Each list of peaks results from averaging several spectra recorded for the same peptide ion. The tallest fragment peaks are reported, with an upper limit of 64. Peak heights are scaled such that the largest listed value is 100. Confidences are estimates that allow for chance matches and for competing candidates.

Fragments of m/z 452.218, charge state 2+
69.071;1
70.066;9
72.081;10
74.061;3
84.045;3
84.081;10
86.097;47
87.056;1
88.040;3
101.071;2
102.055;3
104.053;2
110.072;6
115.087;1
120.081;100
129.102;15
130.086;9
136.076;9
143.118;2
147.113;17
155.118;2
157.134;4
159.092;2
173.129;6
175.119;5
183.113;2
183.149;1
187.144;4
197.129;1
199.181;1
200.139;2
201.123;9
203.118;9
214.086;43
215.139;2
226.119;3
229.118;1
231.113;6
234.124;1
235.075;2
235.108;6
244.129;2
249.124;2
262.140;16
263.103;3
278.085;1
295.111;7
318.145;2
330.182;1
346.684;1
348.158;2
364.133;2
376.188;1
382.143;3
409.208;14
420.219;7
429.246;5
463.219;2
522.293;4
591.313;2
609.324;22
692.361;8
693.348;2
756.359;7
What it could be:
1. FM(+15.99)SLFDK [99%]
PTMs: oxidation on M2
Monoisotopic mass: 902.4208 Da
Share of listed intensity explained: 70%
Backbone bonds with an ion: 6 of 6
Protein's organism: Escherichia coli
Residues the ladder does not order: none
Identified fragments:
mz,ion
84.081,imm. K-NH3
86.097,imm. L/I
88.040,imm. D
104.053,imm. M
120.081,imm. F
129.102,y1-H2O
130.086,y1-NH3
147.113,y1
173.129,internal-SL-CO
183.113,internal-SL-H2O
201.123,internal-SL
231.113,b2-CH4SO
235.075,internal-M(+15.99)S
235.108,internal-FD-CO
244.129,y2-H2O
262.140,y2
263.103,internal-FD
295.111,b2
318.145,b3-CH4SO
348.158,internal-M(+15.99)SL
364.133,b3-H2O
376.188,internal-LFD
382.143,b3
409.208,y3
420.219,precursor-CH4SO++
463.219,internal-SLFD
522.293,y4
591.313,y5-H2O
609.324,y5
692.361,y6-CH4SO
756.359,y6

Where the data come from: Species: Escherichia coli. Dissociation method: HCD.